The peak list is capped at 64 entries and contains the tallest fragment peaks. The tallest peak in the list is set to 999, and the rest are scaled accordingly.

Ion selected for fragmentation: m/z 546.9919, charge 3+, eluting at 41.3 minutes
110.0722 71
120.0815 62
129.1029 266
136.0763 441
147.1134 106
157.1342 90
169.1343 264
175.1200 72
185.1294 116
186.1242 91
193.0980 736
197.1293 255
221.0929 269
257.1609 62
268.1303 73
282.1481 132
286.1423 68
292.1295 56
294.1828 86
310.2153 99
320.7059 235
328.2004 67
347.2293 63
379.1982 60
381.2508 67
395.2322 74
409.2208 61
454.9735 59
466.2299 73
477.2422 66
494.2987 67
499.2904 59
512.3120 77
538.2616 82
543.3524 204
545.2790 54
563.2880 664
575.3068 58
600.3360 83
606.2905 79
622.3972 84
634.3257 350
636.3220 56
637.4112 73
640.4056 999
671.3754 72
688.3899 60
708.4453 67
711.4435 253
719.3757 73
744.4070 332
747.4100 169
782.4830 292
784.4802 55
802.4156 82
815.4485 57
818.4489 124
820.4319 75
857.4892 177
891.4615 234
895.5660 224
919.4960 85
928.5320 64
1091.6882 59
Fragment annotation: 640.41 = y6, 193.10 = a2, 136.08 = Y immonium, 744.41 = b8, 782.48 = y8, 221.09 = b2, 129.10 = y1-H2O, 169.13 = internal PV-CO, 197.13 = internal PV, 711.44 = y7, 320.71 = y6 2+, 895.57 = y9, 543.35 = y5, 857.49 = b9, 185.13 = internal LA, 147.11 = y1, 310.22 = internal PVL, 186.12 = internal GK, 157.13 = internal LA-CO, 294.18 = internal PPV, 622.40 = y6-H2O, 395.23 = internal PPVT, 494.30 = internal PPVTV, 381.25 = internal APVL, 328.20 = internal AGKA, 928.53 = b10, 347.23 = y3, 257.16 = internal AGK, 688.39 = b15-H2O 2+, 1091.69 = y11, 292.13 = b3
Best match: GYAGKAPVLAAPPVTVK, 99%
Molecular formula: C77H127N19O20 | Calculated monoisotopic mass: 1637.9505 Da | Precursor mass error: +2.1 ppm | Backbone bonds with an ion: 10 of 16 | Protein: Protein cordon-bleu (COBL, O75128) | Residues: 895-911 | Protein's organism: Homo sapiens | Observed mass: 1637.954 Da | Order taken from the database: G1-Y2, G4-A6, P7-V8, P13-V14, T15-V16

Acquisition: The biological material was derived from Homo sapiens. The enzyme used for digestion was trypsin. The spectra were recorded with HCD fragmentation.